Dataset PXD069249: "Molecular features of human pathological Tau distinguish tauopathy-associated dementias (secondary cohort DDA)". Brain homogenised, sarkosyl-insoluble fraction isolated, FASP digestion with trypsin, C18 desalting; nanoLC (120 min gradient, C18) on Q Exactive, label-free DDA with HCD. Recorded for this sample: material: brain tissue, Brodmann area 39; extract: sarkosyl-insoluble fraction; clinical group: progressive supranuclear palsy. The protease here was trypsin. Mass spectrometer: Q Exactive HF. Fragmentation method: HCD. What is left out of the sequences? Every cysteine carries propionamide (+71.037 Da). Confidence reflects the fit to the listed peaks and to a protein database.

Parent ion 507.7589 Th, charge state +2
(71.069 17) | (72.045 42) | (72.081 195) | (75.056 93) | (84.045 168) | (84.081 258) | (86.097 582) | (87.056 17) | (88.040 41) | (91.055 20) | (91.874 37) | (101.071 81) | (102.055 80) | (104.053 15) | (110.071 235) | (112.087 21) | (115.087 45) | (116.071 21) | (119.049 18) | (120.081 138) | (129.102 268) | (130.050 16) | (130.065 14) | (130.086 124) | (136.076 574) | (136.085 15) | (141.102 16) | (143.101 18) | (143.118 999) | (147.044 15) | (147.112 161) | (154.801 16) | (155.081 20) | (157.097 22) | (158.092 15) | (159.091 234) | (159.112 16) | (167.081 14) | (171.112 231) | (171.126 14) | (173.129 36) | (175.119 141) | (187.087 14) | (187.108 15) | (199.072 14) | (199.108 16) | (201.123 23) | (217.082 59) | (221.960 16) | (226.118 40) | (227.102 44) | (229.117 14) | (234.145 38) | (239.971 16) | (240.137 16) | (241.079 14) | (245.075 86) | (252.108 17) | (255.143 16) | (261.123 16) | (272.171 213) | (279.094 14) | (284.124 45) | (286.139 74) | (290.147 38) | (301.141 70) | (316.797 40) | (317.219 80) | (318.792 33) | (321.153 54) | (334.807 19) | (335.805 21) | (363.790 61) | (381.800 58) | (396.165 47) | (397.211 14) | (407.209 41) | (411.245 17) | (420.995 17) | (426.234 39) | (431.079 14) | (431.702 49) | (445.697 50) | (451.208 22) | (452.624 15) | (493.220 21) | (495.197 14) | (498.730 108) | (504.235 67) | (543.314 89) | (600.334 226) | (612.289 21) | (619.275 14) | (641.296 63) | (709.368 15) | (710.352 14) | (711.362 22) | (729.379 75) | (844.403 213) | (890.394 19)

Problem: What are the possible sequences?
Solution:
1) GIDEGPEGLK: 99%

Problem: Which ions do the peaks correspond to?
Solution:
84.045  immonium E-H2O
84.081  immonium K-NH3
86.097  immonium L/I
88.040  immonium D
102.055  immonium E
129.102  y(1)-H2O+
130.086  y(1)-NH3+
143.118  a(2)+
147.112  y(1)+
171.112  b(2)+
284.124  internal EGP
286.139  b(3)+
317.219  y(3)+
397.211  internal PEGL
543.314  y(5)+
600.334  y(6)+
711.362  y(7)-H2O+
729.379  y(7)+
844.403  y(8)+

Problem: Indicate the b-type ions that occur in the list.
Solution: b2 and b3.

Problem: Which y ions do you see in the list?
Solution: y1, y3, y5, y6, y7 and y8.